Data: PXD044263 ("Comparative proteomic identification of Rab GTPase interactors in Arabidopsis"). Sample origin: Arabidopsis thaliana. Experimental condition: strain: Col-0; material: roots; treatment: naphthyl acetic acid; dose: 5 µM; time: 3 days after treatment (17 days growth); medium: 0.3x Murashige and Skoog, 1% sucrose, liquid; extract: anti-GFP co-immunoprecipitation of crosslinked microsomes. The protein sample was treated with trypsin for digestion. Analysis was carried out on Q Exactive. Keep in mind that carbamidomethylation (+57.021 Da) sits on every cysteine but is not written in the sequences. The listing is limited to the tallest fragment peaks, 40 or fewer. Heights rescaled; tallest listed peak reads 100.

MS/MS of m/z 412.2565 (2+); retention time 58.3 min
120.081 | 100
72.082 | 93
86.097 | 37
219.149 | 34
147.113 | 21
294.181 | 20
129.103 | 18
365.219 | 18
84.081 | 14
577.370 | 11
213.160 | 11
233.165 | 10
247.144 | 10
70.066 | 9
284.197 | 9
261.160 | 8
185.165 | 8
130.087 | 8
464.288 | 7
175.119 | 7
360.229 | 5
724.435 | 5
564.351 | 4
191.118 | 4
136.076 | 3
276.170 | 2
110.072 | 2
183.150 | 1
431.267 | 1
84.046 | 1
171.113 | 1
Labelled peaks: 120.081 -> imm(F) | 72.082 -> imm(V) | 86.097 -> imm(L/I) | 219.149 -> a(2) | 147.113 -> y(1) | 294.181 -> y(2) | 129.103 -> y(1)-H2O | 365.219 -> y(3) | 84.081 -> imm(K-NH3) | 577.370 -> y(5) | 213.160 -> int. LV | 233.165 -> int. FL-CO | 247.144 -> b(2) | 284.197 -> int. LVA | 261.160 -> int. FL | 185.165 -> int. LV-CO | 130.087 -> y(1)-NH3 | 464.288 -> y(4) | 360.229 -> b(3) | 724.435 -> y(6) | 276.170 -> y(2)-H2O | 431.267 -> int. FLVA | 171.113 -> int. VA
First choice: VFLVAFK (99%)
Error: -2.3 ppm
Share of listed intensity explained: 93%
Bonds covered: 6 of 6